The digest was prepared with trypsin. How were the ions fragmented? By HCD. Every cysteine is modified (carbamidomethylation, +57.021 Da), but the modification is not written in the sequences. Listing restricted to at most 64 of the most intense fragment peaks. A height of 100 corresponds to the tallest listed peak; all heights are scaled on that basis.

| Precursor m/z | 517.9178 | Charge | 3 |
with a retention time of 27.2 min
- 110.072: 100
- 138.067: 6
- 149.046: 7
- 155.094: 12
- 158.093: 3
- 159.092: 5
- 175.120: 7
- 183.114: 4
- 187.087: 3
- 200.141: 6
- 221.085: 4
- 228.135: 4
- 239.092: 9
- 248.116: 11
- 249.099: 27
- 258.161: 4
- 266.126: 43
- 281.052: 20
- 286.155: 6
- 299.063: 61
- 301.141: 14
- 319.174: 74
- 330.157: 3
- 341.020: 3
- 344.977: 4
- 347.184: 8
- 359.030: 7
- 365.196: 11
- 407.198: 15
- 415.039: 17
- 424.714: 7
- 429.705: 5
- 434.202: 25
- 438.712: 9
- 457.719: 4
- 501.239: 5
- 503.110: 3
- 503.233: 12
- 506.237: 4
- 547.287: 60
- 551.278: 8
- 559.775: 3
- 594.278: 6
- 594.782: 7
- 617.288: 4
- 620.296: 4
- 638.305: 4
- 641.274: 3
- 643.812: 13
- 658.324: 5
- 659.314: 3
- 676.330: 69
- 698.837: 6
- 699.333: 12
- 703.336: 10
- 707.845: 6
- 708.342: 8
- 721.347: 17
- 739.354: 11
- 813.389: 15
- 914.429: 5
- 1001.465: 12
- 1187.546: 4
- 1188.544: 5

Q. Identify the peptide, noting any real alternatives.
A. HQVWSTHELDGSR, almost certain

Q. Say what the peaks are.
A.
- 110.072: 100 imm. H
- 138.067: 6 n/a
- 149.046: 7 n/a
- 155.094: 12 n/a
- 158.093: 3 y1-NH3
- 159.092: 5 imm. W
- 175.120: 7 y1
- 183.114: 4 n/a
- 187.087: 3 n/a
- 200.141: 6 int. QV-CO
- 221.085: 4 n/a
- 228.135: 4 int. QV
- 239.092: 9 n/a
- 248.116: 11 b2-H2O
- 249.099: 27 b2-NH3
- 258.161: 4 int. VW-CO
- 266.126: 43 b2
- 281.052: 20 n/a
- 286.155: 6 int. VW
- 299.063: 61 n/a
- 301.141: 14 n/a
- 319.174: 74 y3
- 330.157: 3 y6-NH3^2+
- 341.020: 3 n/a
- 344.977: 4 n/a
- 347.184: 8 b3-H2O
- 359.030: 7 n/a
- 365.196: 11 b3
- 407.198: 15 y7^2+
- 415.039: 17 n/a
- 424.714: 7 n/a
- 429.705: 5 b7-H2O^2+
- 434.202: 25 y4
- 438.712: 9 b7^2+
- 457.719: 4 y8^2+
- 501.239: 5 y9^2+
- 503.110: 3 n/a
- 503.233: 12 b8^2+
- 506.237: 4 n/a
- 547.287: 60 y5
- 551.278: 8 b4
- 559.775: 3 b9^2+
- 594.278: 6 y10^2+
- 594.782: 7 y10^2+ M+1
- 617.288: 4 b10^2+
- 620.296: 4 b5-H2O
- 638.305: 4 b5
- 641.274: 3 n/a
- 643.812: 13 y11^2+
- 658.324: 5 y6-H2O
- 659.314: 3 n/a
- 676.330: 69 y6
- 698.837: 6 y12-H2O^2+
- 699.333: 12 y12-NH3^2+
- 703.336: 10 n/a
- 707.845: 6 y12^2+
- 708.342: 8 y12^2+ M+1
- 721.347: 17 b6-H2O
- 739.354: 11 b6
- 813.389: 15 y7
- 914.429: 5 y8
- 1001.465: 12 y9
- 1187.546: 4 y10
- 1188.544: 5 y10 M+1

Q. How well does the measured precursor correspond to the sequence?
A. The computed m/z is 517.9148; the error is therefore +5.8 ppm.

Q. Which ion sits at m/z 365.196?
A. The identity of the m/z 365.196 peak is b3: the first 3 residues (HQV), charge 1+.

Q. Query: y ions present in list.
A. y1, y3, y4, y5, y6, y7, y8, y9, y10, y11 and y12.

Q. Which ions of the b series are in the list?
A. b2, b3, b4, b5, b6, b7, b8, b9 and b10.